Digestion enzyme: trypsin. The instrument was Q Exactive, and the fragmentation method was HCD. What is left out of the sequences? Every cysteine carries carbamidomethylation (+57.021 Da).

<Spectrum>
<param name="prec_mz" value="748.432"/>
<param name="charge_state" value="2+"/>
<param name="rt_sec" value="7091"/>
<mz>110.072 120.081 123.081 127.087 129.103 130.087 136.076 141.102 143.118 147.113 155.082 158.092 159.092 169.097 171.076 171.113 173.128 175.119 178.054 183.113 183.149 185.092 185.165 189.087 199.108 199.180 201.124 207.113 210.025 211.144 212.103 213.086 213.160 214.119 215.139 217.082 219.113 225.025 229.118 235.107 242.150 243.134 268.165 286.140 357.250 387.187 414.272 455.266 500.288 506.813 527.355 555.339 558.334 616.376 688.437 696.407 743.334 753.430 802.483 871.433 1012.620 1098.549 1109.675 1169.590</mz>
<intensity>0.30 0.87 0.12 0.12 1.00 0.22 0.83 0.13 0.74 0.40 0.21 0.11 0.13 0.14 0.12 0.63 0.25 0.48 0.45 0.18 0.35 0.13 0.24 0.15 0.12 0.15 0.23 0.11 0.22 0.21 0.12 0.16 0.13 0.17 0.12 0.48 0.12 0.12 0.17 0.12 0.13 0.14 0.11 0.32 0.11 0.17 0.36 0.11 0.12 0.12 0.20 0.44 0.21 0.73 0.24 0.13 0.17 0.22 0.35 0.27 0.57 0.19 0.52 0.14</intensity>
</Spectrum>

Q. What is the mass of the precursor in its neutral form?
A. 1494.849 Da, which is the difference m/z − 1.00728 multiplied by 2.

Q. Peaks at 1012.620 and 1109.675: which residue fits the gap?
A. The peaks are 97.055 apart, matching proline (P) with residue mass 97.053.

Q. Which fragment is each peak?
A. y1 +K (147.11), y3 +PI (357.25), y4 +G (414.27), y5 +L (527.36), y7 +FQ (802.48), y9 +PI (1012.62), y9^2+ (506.81), y10 +P (1109.68), y10^2+ (555.34), b2 +GI (171.11), b3 +D (286.14), b4 +T (387.19), y1-18 (129.10), y1-17 (130.09), a2 (143.12), int(LGP) (268.17), int(PPIF) (455.27), int(PPIFQL) (696.41), imm(F) (120.08)

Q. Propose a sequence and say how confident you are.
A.
1. GIDTPPIFQLGPIK, probability 99%

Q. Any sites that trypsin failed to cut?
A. Count: 0.